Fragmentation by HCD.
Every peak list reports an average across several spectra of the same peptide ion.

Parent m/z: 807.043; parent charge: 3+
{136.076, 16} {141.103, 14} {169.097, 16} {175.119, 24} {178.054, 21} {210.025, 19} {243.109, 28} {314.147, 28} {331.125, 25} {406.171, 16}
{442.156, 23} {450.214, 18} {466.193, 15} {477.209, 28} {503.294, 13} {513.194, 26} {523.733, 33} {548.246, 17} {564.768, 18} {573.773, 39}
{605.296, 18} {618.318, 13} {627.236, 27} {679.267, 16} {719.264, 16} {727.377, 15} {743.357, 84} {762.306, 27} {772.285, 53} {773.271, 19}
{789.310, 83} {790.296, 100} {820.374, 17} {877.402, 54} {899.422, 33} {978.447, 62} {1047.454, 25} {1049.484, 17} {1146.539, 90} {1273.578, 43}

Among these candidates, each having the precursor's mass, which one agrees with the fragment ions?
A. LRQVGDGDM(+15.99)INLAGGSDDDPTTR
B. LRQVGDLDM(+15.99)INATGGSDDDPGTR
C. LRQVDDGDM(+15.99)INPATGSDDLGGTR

C
Matched fragment ions of the b and y series: 1 for A, 1 for B and 14 for C.

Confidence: near certain, 99%
Fragment matches: 175.119 = y1+ | 450.214 = b8++ | 503.294 = y5+ | 523.733 = b9++ | 564.768 = y12-H2O++ | 573.773 = y12++ | 618.318 = y6+ | 727.377 = b6+ | 820.374 = y8+ | 877.402 = y9+ | 899.422 = b8+ | 978.447 = y10+ | 1049.484 = y11+ | 1146.539 = y12+ | 1273.578 = b11+